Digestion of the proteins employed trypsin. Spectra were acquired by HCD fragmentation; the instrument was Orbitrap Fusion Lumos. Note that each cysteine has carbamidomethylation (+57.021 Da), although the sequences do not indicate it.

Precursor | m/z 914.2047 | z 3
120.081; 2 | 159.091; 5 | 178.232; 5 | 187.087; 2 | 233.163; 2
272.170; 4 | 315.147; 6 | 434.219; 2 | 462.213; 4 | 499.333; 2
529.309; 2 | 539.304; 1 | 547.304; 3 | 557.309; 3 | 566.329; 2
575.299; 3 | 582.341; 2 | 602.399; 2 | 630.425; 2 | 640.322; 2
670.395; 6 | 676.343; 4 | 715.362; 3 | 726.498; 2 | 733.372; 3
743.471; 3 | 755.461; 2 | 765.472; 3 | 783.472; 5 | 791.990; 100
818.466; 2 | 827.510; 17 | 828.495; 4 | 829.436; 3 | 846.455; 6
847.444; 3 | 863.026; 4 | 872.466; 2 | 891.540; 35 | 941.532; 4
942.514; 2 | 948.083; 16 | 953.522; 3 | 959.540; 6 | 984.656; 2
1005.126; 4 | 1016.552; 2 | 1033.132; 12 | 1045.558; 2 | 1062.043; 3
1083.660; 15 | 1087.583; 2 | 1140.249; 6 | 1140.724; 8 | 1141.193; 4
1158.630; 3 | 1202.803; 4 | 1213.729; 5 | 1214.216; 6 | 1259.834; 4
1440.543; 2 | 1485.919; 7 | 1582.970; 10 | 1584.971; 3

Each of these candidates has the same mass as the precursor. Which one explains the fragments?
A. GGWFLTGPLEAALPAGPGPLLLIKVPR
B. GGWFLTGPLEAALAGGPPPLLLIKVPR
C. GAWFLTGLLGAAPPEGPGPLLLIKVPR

Answer: C
Tally of matched b and y ions: 5 for A, 2 for B and 26 for C.

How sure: 99%
Ions assigned:
| m/z | ion |
|---|---|
| 791.990 | y15^2+ |
| 891.540 | y18^2+ |
| 827.510 | y16^2+ |
| 948.083 | y19^2+ |
| 1083.660 | y22^2+ |
| 1033.132 | y21^2+ |
| 1582.970 | y15 |
| 1485.919 | y14 |
| 846.455 | b8 |
| 315.147 | b3 |
| 959.540 | b9 |
| 159.091 | Imm-W |
| 1213.729 | y24^2+ |
| 783.472 | y15-NH3^2+ |
| 1202.803 | y11 |
| 863.026 | y17^2+ |
| 676.343 | b6 |
| 462.213 | b4 |
| 1259.834 | y12 |
| 941.532 | b9-H2O |
| 272.170 | y2 |
| 743.471 | y14^2+ |
| 575.299 | b5 |
| 1158.630 | b12 |
| 733.372 | b7 |
| 547.304 | a5 |
| 715.362 | b7-H2O |
| 630.425 | y12^2+ |
| 434.219 | a4 |
| 120.081 | Imm-F |
| 1087.583 | b11 |
| 499.333 | y4 |
| 1016.552 | b10 |